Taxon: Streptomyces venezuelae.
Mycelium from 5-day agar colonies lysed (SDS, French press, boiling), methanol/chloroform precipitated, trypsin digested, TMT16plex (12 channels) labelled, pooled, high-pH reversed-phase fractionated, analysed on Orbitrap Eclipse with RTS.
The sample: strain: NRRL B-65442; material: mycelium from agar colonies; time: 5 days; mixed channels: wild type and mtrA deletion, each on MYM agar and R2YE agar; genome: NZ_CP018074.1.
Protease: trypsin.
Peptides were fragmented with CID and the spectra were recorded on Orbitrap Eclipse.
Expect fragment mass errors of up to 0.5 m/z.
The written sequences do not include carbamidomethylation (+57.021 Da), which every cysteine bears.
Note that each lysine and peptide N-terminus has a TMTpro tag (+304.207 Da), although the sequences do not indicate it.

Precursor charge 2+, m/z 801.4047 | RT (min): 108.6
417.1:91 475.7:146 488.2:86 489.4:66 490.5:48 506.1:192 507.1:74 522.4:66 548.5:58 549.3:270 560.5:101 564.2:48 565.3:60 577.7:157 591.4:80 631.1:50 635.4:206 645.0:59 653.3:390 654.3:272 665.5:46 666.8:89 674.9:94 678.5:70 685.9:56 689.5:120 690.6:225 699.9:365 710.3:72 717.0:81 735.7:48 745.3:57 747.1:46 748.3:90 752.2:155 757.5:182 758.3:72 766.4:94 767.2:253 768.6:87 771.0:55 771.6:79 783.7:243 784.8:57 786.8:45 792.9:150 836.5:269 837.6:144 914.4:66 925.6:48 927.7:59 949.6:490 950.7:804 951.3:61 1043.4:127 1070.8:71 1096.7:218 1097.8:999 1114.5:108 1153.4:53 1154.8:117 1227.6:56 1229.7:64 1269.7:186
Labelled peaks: y5 506.1, y6 653.3, y7 766.4, b2 489.4, b3 560.5, b4 689.5, b5 836.5, b6 949.6, b7 1096.7, y5-H2O 488.2, y7-H2O 748.3, y5 isotope 507.1, b5 isotope 837.6
ID: ALAEFLFGDEDA
Match probability: 99%
Elemental formula: C67[13C]7H109N13[15N]2O24 | Calculated mass: 1600.7945 Da | Share of listed intensity explained: 25% | Neutral mass: 1600.795 Da | Cleavage: one end was not made by the enzyme